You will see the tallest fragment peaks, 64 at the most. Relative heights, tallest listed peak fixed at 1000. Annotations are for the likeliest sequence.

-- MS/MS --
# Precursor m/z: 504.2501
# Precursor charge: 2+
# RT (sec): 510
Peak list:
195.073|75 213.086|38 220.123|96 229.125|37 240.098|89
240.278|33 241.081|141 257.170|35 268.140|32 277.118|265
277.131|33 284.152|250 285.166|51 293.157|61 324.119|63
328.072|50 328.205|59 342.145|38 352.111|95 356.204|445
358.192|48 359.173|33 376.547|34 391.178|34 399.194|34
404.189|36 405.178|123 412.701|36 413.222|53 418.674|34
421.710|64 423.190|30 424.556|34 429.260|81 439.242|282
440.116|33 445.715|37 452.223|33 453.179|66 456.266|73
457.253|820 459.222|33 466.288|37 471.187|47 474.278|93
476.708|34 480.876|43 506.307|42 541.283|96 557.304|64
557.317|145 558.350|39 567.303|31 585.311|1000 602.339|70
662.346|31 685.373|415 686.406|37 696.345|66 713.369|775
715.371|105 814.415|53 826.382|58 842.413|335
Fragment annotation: 423.19 is y3+, 285.17 is b3+, 356.20 is b4+, 457.25 is b5+, 585.31 is b6+, 293.16 is b6++, 713.37 is b7+, 842.41 is b8+, 421.71 is b8++, 277.12 is y2-H2O+, 405.18 is y3-H2O+, 268.14 is b3-NH3+, 439.24 is b5-H2O+, 220.12 is b5-H2O++, 567.30 is b6-H2O+, 284.15 is b6-H2O++, 696.35 is b7-NH3+, 412.70 is b8-H2O++, 257.17 is a3+, 429.26 is a5+, 557.32 is a6+, 685.37 is a7+, 814.42 is a8+
Shortlist:
1. RGAATQQEF (near certain, 99%)
Elemental formula: C42H66N14O15; Intensity explained: 72%; Bond coverage: 6 of 8; Species: Mus musculus; Neutral mass: 1006.486 Da

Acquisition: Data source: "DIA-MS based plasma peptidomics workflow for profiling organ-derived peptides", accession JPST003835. Organism: Mus musculus. Experimental condition: material: plasma; extract: endogenous peptide extract. Digestion protocol: none (no protease). Run on timsTOF HT.